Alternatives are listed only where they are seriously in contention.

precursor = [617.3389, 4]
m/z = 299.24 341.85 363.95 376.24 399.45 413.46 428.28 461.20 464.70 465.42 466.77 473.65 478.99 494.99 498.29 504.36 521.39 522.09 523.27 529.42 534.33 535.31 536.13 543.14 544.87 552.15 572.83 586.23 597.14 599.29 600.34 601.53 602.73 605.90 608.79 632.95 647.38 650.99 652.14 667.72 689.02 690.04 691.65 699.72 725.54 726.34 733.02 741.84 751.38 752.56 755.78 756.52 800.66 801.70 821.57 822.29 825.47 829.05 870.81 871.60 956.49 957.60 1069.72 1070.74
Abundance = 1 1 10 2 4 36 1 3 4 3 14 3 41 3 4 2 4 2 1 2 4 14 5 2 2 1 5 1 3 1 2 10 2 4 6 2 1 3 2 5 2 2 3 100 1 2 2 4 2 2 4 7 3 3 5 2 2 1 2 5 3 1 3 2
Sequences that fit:
- [TMT6plex]-MHVEVMIPVLAHEVEM[Oxidation]K[TMT6plex] (very strong)
Mods: a TMT 6/10/11-plex tag on the N-terminus, oxidation on M16 and a TMT 6/10/11-plex tag on K17
Molecular formula: C104[13C]8H186N24[15N]2O29S3
Theoretical neutral mass: 2465.3250 Da
Precursor mass error: +0.6 ppm
Backbone bonds with an ion: 9 of 16
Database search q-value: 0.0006
From protein: Pyruvate, phosphate dikinase (PPDK, A0SNX6)
Neutral mass: 2465.326 Da
Cleavage: one end was not made by the enzyme
Ions assigned: 363.95 = b4++; 413.46 = b5++; 466.77 = y10+++; 478.99 = b6++; 498.29 = b2+; 535.31 = b7++; 544.87 = y7++; 601.53 = y8++; 650.99 = y9++; 690.04 = b10++; 699.72 = y10++; 751.38 = y4+; 821.57 = y12++; 956.49 = b6+; 957.60 = b6+ isotope; 1069.72 = b7+; 1070.74 = b7+ isotope

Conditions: The sample material stems from Paratrimastix pyriformis. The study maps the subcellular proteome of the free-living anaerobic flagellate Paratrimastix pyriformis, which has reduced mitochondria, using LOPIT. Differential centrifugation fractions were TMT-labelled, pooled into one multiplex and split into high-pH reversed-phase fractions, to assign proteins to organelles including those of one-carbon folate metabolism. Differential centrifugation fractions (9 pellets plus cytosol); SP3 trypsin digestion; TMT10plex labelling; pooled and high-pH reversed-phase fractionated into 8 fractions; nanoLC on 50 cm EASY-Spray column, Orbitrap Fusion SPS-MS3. Sample details: material: cells; tmt channels: differential centrifugation subcellular fractions (LOPIT). Protease used: trypsin. Note that the data were acquired on Orbitrap Fusion with CID fragmentation. Fragments were measured at unit resolution, so match them within 0.5 m/z.